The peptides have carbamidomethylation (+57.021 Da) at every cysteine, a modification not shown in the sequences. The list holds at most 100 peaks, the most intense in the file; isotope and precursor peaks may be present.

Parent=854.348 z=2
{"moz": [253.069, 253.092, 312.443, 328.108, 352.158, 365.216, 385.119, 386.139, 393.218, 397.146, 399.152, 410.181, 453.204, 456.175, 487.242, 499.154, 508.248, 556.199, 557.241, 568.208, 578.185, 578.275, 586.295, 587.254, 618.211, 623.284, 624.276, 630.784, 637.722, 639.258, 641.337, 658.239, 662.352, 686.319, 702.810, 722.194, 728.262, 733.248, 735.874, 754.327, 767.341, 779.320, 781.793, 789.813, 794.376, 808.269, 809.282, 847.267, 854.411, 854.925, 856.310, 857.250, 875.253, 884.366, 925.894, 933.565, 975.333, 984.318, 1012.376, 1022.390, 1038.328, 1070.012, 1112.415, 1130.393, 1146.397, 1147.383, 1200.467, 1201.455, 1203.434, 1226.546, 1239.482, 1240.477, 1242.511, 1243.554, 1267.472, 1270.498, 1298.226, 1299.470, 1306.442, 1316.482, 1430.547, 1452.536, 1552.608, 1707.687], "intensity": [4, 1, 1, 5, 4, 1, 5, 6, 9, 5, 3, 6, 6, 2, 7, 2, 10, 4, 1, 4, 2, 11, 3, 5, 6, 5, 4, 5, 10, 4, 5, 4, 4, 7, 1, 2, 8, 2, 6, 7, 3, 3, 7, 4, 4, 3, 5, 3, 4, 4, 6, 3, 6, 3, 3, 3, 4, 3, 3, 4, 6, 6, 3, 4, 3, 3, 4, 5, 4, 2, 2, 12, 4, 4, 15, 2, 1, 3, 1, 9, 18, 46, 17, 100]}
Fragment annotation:
393.218  b4
508.248  b5
578.275  y4
623.284  b6
658.239  y10^2+
754.327  b7
1112.415  b10-H2O
1200.467  y9
1239.482  a11
1267.472  b11
1430.547  b12
1452.536  y11
1707.687  prec
ID: GVVHDDMECSHYMK
Confidence: high, 99%
Chemical formula: C70H106N20O24S3
Calculated monoisotopic mass: 1706.6851 Da
Explained intensity: 43%
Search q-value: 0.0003
Neutral mass: 1706.681 Da
Residues the ladder does not order: G1-V3, E8-S10, M13-K14

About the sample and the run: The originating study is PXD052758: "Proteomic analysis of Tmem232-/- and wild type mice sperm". Organism: Mus musculus. Conditions of this sample: material: sperm from caudal epididymis; time: 8 weeks old; multiplexed genotypes: Tmem232 knockout and wild type. Digestion enzyme: trypsin. Recorded on timsTOF Pro. Multiply charged fragments may be listed at their singly charged m/z, since the data were charge-deconvoluted.